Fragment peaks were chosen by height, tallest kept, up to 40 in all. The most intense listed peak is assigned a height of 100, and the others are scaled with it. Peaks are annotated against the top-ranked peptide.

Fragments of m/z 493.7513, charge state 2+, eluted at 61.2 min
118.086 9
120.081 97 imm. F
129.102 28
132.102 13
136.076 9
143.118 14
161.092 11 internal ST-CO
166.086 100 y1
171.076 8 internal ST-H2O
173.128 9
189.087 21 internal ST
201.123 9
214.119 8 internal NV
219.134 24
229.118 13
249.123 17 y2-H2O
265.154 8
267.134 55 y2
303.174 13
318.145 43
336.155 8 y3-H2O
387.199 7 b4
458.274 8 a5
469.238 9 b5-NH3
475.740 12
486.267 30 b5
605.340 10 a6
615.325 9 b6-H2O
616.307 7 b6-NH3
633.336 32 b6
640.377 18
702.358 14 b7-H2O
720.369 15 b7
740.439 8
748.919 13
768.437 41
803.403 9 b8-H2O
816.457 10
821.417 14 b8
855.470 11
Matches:
1. GSKNVFSTF	99%
Mods: none
Elemental formula: C45H67N11O14
Error: +1.2 ppm
Explained intensity: 62%
Cleavages seen: 5 of 8
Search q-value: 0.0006
Protein match: Atlastin-3 (ATL3, Q6DD88)
Taxon: Homo sapiens
Precursor neutral mass: 985.488 Da
Order taken from the database: G1-N4

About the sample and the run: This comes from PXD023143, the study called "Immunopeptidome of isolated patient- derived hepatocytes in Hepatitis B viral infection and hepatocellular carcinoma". The analysed material came from Homo sapiens. The sample: extract: HLA-I bound peptides (immunoprecipitation). Data were acquired on peptides that had not been treated with a protease. The measurements used Orbitrap Fusion Lumos as the mass spectrometer and HCD for fragmentation.